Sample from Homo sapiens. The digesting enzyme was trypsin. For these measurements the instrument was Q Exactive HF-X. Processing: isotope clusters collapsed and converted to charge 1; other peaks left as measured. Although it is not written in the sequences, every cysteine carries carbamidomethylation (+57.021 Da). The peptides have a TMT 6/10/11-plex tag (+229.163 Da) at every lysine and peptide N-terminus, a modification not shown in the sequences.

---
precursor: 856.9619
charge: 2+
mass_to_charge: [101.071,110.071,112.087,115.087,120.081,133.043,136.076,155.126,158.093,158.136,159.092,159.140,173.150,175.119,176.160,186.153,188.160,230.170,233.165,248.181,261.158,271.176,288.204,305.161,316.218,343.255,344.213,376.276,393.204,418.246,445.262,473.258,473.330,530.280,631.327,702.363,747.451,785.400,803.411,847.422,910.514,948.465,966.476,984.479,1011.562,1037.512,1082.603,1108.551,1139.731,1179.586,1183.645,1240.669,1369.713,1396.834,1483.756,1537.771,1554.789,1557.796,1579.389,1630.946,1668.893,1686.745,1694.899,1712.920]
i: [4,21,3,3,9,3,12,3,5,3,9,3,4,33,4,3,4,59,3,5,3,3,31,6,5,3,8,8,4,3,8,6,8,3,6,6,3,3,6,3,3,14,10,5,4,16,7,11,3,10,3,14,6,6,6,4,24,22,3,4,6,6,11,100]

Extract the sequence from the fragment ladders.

Neutral mass 1711.909 Da (precursor m/z 856.9619, 2+).

Beginning at water plus a proton (19.018), read the y ions from the C-terminus:
y1 175.119: +156.101 = R
y(n) 747.451: +572.332 = a gap that this step does not resolve
y(n) 910.514: +163.063 = Y
y(n) 1011.562: +101.048 = T
y(n) 1082.603: +71.041 = A
y(n) 1183.645: +101.042 = T
y(n) 1240.669: +57.024 = G
y(n) 1369.713: +129.044 = E
Last y ion to whole peptide (MH+): 343.20 = N with the terminal +229.16

Series: b; read from: N-terminus; start: a proton (1.007):
b1 344.213: +343.206 = N with the terminal +229.16
b2 473.258: +129.045 = E
b3 530.280: +57.022 = G
b4 631.327: +101.047 = T
b5 702.363: +71.036 = A
b6 803.411: +101.048 = T
b7 966.476: +163.065 = Y
b8 1037.512: +71.036 = A
b9 1108.551: +71.039 = A
b10 1179.586: +71.035 = A

Between the cleavages of b 1179.586 and y 175.119, by the precursor mass: 359.22 = a gap that this step does not resolve

What the steps support is NEGTATYAAA{359.22}R; they leave the rest open.

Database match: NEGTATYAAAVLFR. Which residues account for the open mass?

- VLF: calculated 359.221, observed 359.22
Peptide mass: 1711.910 Da (calculated).

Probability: 99%
Marked peaks:
112.087: imm R-NH3
120.081: imm F
136.076: imm Y
158.093: y1-NH3
175.119: y1
230.170: whole tag
305.161: y2-NH3
316.218: a1
344.213: b1
418.246: y3-NH3
445.262: a2
473.258: b2
530.280: b3
631.327: b4
702.363: b5
747.451: y7
785.400: b6-H2O
803.411: b6
910.514: y8
948.465: b7-H2O
966.476: b7
1011.562: y9
1037.512: b8
1082.603: y10
1108.551: b9
1179.586: b10
1183.645: y11
1240.669: y12
1369.713: y13
1712.920: precursor